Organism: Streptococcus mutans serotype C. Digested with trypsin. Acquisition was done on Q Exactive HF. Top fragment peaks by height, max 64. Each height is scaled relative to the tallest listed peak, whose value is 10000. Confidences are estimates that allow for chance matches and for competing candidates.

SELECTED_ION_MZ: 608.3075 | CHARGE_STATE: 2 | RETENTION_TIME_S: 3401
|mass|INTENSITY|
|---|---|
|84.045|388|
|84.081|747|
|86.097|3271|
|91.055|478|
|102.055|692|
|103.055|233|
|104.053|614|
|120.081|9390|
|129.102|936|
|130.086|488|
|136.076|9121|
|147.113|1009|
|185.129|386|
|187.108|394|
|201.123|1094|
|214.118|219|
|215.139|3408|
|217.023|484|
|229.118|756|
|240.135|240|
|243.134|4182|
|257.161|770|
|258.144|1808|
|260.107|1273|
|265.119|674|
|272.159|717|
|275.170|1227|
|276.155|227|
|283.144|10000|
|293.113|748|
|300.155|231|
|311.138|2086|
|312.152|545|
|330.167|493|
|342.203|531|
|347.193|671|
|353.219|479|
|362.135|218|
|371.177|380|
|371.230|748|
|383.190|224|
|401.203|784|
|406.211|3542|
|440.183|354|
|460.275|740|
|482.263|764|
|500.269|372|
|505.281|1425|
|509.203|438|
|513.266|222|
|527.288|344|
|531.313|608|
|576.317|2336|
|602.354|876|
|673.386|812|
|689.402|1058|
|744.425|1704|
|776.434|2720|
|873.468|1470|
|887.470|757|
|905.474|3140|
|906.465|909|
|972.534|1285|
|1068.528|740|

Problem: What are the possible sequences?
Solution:
* FYESIAVMQK, probability 0.99

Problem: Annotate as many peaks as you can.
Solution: [(283.144, "a2"), (120.081, "immonium F"), (136.076, "immonium Y"), (406.211, "y3"), (86.097, "immonium L/I"), (905.474, "y8"), (776.434, "y7"), (576.317, "y5"), (311.138, "b2"), (258.144, "y2-NH3"), (505.281, "y4"), (260.107, "int MQ"), (275.170, "y2"), (201.123, "int SI"), (689.402, "y6"), (147.113, "y1"), (129.102, "y1-H2O"), (401.203, "int ESIA"), (257.161, "y2-H2O"), (887.470, "y8-H2O"), (371.230, "int SIAV"), (293.113, "int YE"), (84.081, "immonium K-NH3"), (1068.528, "y9"), (272.159, "int SIA"), (102.055, "immonium E"), (265.119, "int YE-CO"), (104.053, "immonium M"), (330.167, "int ESI"), (130.086, "y1-NH3"), (509.203, "b4-H2O"), (84.045, "immonium E-H2O"), (185.129, "int IA"), (440.183, "b3")]

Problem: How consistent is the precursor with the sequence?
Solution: The m/z calculates to 608.3075, so the error is -0.1 ppm.

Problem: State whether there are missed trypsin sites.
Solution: Zero.